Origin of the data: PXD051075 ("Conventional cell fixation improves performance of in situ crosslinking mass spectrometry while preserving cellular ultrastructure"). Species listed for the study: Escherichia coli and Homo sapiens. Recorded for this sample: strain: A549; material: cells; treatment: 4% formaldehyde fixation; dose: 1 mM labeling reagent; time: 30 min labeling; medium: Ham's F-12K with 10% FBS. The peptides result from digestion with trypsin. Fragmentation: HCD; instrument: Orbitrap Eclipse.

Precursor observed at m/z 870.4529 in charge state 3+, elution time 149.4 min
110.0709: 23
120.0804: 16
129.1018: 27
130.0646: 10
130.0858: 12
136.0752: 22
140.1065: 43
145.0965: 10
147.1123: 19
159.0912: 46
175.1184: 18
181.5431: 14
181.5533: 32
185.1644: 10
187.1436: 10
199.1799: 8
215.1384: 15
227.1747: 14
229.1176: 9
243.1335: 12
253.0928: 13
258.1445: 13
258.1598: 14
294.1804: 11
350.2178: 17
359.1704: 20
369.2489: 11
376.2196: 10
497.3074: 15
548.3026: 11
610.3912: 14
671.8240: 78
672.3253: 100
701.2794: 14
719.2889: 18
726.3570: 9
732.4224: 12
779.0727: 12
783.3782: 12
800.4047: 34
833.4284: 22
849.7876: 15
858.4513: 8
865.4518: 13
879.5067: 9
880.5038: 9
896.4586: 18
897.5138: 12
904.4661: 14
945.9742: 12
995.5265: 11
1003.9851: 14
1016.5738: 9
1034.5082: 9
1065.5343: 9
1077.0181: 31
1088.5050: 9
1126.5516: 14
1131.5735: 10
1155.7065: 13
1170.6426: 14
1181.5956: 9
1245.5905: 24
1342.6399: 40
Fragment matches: 159.09 = immonium W; 175.12 = y1; 369.25 = b2; 497.31 = b3; 610.39 = b4; 671.82 = y13 2+; 672.33 = y13 2+ isotope; 833.43 = y8; 879.51 = b6-H2O; 880.50 = b6-H2O isotope; 897.51 = b6; 904.47 = y9; 1245.59 = y12; 1342.64 = y13
Top hit: K[Propionyl]K[Propionyl]QIWTLEQPPDEAGSAAVC[Carbamidomethyl]LR
Match confidence: 40%
Other contenders: none found
Precursor neutral mass: 2608.337 Da